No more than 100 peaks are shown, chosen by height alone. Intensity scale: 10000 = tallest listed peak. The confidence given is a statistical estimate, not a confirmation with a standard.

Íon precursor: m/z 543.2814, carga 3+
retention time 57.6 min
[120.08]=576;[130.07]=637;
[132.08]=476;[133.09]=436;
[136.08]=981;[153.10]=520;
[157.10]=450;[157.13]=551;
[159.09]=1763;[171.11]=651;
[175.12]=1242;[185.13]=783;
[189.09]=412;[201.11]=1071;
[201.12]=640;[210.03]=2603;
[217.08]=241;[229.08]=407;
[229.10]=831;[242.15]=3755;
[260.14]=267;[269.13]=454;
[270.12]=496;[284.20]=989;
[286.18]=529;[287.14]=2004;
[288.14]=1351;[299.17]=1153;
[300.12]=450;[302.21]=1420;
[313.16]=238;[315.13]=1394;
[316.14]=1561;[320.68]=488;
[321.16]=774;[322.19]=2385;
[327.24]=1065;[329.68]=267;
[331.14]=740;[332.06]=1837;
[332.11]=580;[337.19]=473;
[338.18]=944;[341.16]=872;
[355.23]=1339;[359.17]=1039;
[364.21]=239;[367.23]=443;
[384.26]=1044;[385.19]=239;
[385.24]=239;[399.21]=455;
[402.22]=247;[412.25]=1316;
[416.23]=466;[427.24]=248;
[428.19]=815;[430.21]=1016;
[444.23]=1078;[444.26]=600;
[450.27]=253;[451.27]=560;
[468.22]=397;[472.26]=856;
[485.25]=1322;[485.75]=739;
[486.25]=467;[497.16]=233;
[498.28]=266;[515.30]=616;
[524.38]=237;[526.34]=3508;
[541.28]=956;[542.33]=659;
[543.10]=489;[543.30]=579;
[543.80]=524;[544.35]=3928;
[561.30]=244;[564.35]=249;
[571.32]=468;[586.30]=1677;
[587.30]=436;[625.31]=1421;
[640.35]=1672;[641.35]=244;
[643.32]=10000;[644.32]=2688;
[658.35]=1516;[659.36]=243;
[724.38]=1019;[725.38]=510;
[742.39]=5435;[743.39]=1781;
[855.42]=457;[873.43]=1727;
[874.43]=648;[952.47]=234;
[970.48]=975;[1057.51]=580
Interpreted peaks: 175.12 -> y1; 338.18 -> y2; 485.25 -> y3; 586.30 -> y4; 643.32 -> y5; 742.39 -> y6; 873.43 -> y7; 970.48 -> y8; 485.75 -> y8²⁺; 1057.51 -> y9; 359.17 -> b3; 472.26 -> b4; 571.32 -> b5; 658.35 -> b6; 321.16 -> y2-NH3; 468.22 -> y3-NH3; 625.31 -> y5-H2O; 313.16 -> y5-H2O²⁺; 724.38 -> y6-H2O; 855.42 -> y7-H2O; 952.47 -> y8-H2O; 270.12 -> b2-H2O; 341.16 -> b3-H2O; 640.35 -> b6-H2O; 260.14 -> a2; 444.26 -> a4; 157.10 -> int VG; 157.13 -> int AI-CO; 185.13 -> int AI; 201.11 -> int PM-CO; 229.10 -> int PM; 284.20 -> int AIV; 286.18 -> int TAI; 385.19 -> int PMVG; 385.24 -> int TAIV; 120.08 -> imm(F); 136.08 -> imm(Y); 159.09 -> imm(W); 486.25 -> y8²⁺+i; 587.30 -> y4+i; 641.35 -> b6-H2O+i; 644.32 -> y5+i; 659.36 -> b6+i; 725.38 -> y6-H2O+i; 743.39 -> y6+i; 874.43 -> y7+i
Potential peptides:
1. WTAIVSPMVGTFYR (prob. 0.99)
Intensity explained: 51%; Cleavages seen: 11 of 13; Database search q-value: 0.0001; Protein: Biotin carboxyl carrier protein of acetyl-CoA carboxylase (accB, Q55120); Residues: 77-90; Neutral mass: 1626.822 Da; Order taken from the database: W1-A3

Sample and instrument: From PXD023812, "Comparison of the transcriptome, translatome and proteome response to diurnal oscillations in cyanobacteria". The sample comes from Synechocystis sp. PCC 6803 substr. GT-I. Conditions of this sample: strain: PCC 6803 substrain GT-I; material: cells; medium: BG-11; setting: turbidostat photobioreactor, artificial day-night light regime, 7% CO2. Proteins were proteolysed with trypsin. The spectra come from Q Exactive HF, and fragmentation was by HCD.